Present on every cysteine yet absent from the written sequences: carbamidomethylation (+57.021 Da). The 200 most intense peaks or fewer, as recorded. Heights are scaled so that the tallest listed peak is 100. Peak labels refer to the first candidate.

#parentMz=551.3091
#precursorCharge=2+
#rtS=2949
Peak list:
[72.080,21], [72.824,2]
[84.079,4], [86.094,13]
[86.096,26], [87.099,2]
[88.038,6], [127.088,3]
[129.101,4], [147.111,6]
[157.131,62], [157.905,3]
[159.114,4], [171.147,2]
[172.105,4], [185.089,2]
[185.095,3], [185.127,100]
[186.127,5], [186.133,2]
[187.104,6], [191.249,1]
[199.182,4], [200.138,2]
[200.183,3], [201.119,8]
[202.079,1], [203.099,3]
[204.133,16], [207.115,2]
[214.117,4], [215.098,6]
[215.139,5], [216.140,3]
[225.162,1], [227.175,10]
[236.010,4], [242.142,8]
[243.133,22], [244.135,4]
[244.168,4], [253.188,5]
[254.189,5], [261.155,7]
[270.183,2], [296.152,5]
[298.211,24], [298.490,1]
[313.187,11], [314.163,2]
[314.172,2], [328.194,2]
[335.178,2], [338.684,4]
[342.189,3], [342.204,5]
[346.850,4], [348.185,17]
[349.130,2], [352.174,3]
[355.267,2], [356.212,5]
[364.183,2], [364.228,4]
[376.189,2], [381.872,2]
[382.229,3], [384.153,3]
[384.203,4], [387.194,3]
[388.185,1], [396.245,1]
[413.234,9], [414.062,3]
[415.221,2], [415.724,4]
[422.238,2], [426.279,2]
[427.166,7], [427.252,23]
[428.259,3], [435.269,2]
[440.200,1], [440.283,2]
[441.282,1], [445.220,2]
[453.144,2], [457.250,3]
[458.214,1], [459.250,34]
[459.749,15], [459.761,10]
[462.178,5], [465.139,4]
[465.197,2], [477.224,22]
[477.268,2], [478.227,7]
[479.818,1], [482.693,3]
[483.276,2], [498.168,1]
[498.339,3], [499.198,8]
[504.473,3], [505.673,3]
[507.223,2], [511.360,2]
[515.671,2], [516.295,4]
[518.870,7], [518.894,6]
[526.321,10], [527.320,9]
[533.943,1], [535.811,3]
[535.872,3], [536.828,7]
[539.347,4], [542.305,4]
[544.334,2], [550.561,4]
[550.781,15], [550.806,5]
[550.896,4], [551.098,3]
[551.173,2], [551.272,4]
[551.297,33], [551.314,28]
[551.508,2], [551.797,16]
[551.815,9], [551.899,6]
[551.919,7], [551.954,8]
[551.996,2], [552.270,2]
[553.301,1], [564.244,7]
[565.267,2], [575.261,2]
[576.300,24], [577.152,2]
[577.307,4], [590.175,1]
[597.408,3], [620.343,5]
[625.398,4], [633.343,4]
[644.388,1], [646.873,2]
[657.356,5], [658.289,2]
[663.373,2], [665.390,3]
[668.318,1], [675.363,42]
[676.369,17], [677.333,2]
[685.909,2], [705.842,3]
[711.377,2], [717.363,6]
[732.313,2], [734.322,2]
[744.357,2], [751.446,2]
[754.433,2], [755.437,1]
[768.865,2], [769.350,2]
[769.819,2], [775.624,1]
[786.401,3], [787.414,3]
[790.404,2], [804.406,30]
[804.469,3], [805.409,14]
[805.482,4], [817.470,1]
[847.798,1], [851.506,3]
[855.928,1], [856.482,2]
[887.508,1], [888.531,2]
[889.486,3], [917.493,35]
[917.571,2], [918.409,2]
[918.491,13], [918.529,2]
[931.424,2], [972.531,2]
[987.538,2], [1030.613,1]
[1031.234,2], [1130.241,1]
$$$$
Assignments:
147.111: y1 +K
261.155: y2 +N
477.224: y4 +SE
576.300: y5 +V
675.363: y6 +V
804.406: y7 +E
917.493: y8 +L
459.250: y8(2+)
185.127: b2 +AL
298.211: b3 +L
427.252: b4 +E
526.321: b5 +V
625.398: b6 +V
129.101: y1-18
657.356: y6-18
786.401: y7-18
157.131: a2
542.305: p-18(2+)
215.139: internal LE-28
227.175: internal LL
243.133: internal LE
342.204: internal LEV
72.080: imm. V
86.096: imm. L/I
87.099: imm. L/I+i
186.133: b2+i
244.135: internal LE+i
428.259: b4+i
459.749: y8(2+)+i
478.227: y4+i
577.307: y5+i
676.369: y6+i
805.409: y7+i
918.491: y8+i
Proposed peptide: ALLEVVSENK, 0.65; alternatively ALELVVSENK, 0.10
Neutral mass: 1100.604 Da

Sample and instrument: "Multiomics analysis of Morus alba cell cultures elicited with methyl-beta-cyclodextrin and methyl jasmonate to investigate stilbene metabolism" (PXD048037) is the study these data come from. Sampled organism(s): Morus alba. Morus alba cell suspension cultures were elicited with methyl-beta-cyclodextrin plus methyl jasmonate to study stilbene biosynthesis. Elicited and control cultures were sampled over a time course, and label-free proteomics was run at 24, 48 and 72 hours alongside RNA-seq used to reannotate the genome. Sample details: material: suspension culture cells; extract: total protein, phenol extraction, tryptic digest; time: 24 h. Protease for the digest: trypsin. Recorded with CID fragmentation (instrument: 6550 iFunnel Q-TOF LC/MS).